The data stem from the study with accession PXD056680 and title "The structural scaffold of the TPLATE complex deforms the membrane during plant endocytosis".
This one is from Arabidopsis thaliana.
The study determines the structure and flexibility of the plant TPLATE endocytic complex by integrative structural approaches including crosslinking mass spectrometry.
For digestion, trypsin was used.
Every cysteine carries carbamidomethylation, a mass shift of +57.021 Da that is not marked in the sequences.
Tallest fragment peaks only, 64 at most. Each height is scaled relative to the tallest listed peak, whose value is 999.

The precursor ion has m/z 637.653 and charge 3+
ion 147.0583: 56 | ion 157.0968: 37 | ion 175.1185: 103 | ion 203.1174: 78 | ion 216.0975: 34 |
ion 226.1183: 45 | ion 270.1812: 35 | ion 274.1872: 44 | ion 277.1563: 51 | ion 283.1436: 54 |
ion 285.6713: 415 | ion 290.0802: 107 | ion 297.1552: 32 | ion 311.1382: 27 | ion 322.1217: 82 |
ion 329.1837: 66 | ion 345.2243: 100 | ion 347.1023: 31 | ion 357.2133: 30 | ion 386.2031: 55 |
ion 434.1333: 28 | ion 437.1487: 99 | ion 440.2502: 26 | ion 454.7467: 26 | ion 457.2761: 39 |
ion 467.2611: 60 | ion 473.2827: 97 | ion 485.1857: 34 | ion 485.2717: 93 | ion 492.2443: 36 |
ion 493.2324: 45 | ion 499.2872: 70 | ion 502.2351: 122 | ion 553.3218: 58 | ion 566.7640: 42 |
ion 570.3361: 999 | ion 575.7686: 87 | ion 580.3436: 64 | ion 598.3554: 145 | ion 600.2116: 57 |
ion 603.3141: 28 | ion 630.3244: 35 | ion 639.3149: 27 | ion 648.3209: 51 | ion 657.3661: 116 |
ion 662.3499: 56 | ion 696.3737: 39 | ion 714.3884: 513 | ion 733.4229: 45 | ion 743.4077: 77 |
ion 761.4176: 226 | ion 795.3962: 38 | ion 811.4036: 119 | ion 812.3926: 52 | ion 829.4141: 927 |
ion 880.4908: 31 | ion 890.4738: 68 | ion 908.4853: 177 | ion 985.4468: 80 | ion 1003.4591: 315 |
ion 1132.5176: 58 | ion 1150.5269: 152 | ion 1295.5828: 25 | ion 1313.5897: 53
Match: no peptide assigned
Measured neutral mass: 1909.937 Da